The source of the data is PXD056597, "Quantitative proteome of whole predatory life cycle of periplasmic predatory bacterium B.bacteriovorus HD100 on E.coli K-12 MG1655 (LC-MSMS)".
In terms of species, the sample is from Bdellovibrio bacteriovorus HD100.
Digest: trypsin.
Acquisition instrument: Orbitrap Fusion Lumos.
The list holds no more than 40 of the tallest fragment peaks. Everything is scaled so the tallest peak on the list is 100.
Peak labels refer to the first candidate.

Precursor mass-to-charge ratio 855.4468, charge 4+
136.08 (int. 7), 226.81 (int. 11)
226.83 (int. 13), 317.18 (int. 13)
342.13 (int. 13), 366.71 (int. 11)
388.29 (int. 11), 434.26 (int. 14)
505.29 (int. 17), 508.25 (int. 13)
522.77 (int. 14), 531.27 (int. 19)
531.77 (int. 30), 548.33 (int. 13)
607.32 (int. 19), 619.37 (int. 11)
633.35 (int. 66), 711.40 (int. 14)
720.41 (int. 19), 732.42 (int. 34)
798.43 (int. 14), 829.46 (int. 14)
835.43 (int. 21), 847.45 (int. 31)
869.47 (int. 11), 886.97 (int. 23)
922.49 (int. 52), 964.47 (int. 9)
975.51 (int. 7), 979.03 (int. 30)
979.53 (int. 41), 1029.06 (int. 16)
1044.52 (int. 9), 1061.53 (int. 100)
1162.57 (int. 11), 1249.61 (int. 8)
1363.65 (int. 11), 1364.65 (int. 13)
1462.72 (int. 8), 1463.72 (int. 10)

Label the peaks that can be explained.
{"immonium Y": 136.08, "int. PED": 342.13, "b1": 434.26, "b2": 505.29, "y4": 508.25, "y9++": 531.27, "int. K[TMTpro]D": 548.33, "y5": 607.32, "int. K[TMTpro]DA": 619.37, "b3": 633.35, "int. YK[TMTpro]D": 711.40, "y6": 720.41, "b4": 732.42, "int. SYK[TMTpro]D": 798.43, "b9++": 829.46, "y7": 835.43, "b5": 847.45, "b10++": 886.97, "b11++": 922.49, "y8": 964.47, "b6": 975.51, "b12++": 979.03, "b12++ iso1": 979.53, "b7-H2O": 1044.52, "y9": 1061.53, "y10": 1162.57, "y11": 1249.61, "y12": 1363.65, "y12 iso1": 1364.65, "y13": 1462.72, "y13 iso1": 1463.72}

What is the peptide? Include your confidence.
[TMTpro]-EAQVDQSYK[TMTpro]DAIVNSTPEDIVMTTR
Match probability: 99%